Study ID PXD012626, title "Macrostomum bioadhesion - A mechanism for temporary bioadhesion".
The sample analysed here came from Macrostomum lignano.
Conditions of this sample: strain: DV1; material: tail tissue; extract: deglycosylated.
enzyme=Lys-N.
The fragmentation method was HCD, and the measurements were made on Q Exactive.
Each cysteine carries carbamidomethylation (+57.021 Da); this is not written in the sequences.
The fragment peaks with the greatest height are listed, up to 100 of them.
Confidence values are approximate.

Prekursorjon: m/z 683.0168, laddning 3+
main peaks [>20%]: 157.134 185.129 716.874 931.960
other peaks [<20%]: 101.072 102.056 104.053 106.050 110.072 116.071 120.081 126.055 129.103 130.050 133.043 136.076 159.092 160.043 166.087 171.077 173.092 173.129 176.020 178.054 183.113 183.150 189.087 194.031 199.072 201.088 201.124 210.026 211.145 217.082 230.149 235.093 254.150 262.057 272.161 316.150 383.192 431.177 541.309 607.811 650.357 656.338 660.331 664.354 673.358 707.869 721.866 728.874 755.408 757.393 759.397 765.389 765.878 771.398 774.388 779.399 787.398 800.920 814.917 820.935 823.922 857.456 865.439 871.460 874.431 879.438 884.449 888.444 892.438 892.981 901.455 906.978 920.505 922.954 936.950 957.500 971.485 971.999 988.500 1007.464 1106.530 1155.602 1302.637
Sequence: AISEVDLGRVDSRLETAES 99%
PTMs: none | Chemical formula: C84H143N25O34 | Calculated monoisotopic mass: 2046.0229 Da | Precursor mass error: +2.8 ppm | Share of listed intensity explained: 74% | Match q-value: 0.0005 | Neutral mass: 2046.029 Da | Stretches of unproven order: G8-R9, S12-E15
Explained peaks:
m/z 106.05: y1+
m/z 235.09: y2+
m/z 892.44: y8+
m/z 1007.46: y9+
m/z 1106.53: y10+
m/z 660.33: y12++
m/z 716.87: y13++
m/z 774.39: y14++
m/z 823.92: y15++
m/z 888.44: y16++
m/z 931.96: y17++
m/z 988.50: y18++
m/z 185.13: b2+
m/z 272.16: b3+
m/z 1155.60: b11+
m/z 820.94: b15++
m/z 871.46: b16++
m/z 906.98: b17++
m/z 217.08: y2-H2O+
m/z 787.40: y7-H2O+
m/z 874.43: y8-H2O+
m/z 1302.64: y12-NH3+
m/z 707.87: y13-H2O++
m/z 765.39: y14-H2O++
m/z 765.88: y14-NH3++
m/z 814.92: y15-H2O++
m/z 879.44: y16-H2O++
m/z 922.95: y17-H2O++
m/z 254.15: b3-H2O+
m/z 383.19: b4-H2O+
m/z 157.13: a2+
m/z 173.09: int TA
m/z 173.13: int IS-CO
m/z 183.11: int IS-H2O
m/z 201.09: int AE
m/z 201.12: int IS
m/z 316.15: int SEV
m/z 431.18: int SEVD
m/z 102.06: Imm-E